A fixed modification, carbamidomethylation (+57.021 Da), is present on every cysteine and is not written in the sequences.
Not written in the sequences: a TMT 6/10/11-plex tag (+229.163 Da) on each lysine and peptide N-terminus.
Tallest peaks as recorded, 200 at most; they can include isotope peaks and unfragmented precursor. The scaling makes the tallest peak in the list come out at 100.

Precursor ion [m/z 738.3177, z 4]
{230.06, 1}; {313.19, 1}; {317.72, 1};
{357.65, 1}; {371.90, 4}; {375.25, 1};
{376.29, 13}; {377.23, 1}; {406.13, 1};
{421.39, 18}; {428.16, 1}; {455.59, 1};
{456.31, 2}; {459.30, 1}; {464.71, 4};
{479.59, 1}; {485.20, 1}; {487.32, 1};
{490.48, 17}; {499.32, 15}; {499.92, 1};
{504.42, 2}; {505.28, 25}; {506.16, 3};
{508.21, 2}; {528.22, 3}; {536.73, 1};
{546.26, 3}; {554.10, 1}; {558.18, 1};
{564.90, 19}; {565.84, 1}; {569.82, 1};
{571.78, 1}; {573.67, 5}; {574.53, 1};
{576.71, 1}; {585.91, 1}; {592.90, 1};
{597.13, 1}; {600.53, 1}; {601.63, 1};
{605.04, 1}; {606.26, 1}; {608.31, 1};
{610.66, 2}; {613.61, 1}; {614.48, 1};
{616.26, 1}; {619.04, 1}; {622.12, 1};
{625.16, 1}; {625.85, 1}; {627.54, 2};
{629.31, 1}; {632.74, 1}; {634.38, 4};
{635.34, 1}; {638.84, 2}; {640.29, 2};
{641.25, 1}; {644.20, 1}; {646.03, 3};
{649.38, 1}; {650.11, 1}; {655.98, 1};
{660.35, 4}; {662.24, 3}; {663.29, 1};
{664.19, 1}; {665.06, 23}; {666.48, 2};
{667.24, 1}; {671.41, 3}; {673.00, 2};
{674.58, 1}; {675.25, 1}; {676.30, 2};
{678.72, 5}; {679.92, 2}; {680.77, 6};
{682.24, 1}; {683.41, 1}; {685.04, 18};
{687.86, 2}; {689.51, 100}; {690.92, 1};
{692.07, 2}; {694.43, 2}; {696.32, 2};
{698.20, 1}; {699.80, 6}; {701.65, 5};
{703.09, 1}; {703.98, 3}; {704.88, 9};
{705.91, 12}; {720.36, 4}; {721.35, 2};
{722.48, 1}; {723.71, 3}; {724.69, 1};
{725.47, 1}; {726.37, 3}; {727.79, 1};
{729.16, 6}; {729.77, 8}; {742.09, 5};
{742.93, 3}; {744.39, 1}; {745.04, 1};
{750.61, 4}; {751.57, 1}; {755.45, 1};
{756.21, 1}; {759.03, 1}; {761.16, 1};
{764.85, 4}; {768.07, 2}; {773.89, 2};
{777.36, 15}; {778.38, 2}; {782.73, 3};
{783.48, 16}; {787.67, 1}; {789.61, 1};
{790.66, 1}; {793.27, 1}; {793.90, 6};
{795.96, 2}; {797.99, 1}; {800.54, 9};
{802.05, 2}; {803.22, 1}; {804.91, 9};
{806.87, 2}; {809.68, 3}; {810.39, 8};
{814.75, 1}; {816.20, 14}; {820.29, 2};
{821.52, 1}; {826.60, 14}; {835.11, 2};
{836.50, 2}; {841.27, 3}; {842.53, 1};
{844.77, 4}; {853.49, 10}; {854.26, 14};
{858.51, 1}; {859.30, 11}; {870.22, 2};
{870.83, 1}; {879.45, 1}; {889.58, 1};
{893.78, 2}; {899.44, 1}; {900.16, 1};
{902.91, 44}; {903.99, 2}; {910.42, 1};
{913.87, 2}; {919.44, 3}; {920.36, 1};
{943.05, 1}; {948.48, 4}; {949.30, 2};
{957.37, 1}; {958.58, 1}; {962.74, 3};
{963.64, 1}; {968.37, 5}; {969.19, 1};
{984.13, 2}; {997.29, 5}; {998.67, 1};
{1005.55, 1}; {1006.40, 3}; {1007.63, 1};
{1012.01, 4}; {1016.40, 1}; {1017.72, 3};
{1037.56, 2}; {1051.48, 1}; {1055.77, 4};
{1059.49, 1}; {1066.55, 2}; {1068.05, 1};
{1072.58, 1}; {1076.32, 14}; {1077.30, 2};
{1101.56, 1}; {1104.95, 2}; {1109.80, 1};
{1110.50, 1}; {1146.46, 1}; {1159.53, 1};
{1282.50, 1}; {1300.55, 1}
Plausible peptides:
1. SAASPVVSSMPERAS(ph)ES(ph)S(ph)SEEK, probability 0.55
2. SAASPVVSSMPERAS(ph)ES(ph)SS(ph)EEK, probability 0.15
3. SAASPVVSSMPERAS(ph)ESS(ph)S(ph)EEK, probability 0.15
4. SAASPVVSSMPERASES(ph)S(ph)S(ph)EEK, probability 0.15
The peaks do not settle the modification site.
From protein: Protein SON (SON, P18583)
Identified fragments, assuming the first:
  376.29 y1
  505.28 y2
  634.38 y3
  854.26 y11^2+
  902.91 y12^2+
  968.37 y13^2+
  1012.01 y14^2+
  546.26 b4
  421.39 b7^2+
  800.54 b14^2+
  948.48 b16^2+
  919.44 y13-H3PO4^2+
  1006.40 y15-H3PO4^2+
  377.23 y1 iso1
  506.16 y2 iso1
  635.34 y3 iso1

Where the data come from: The sample material stems from Homo sapiens. The sample: strain: HEK293T; material: cells; extract: phosphopeptide enrichment (Fe-NTA); fraction: 4. Cleavage enzyme: trypsin. Mass spectrometer: Orbitrap Fusion Lumos. Fragmentation method: CID. MS2 resolution: low (0.5 m/z tolerance).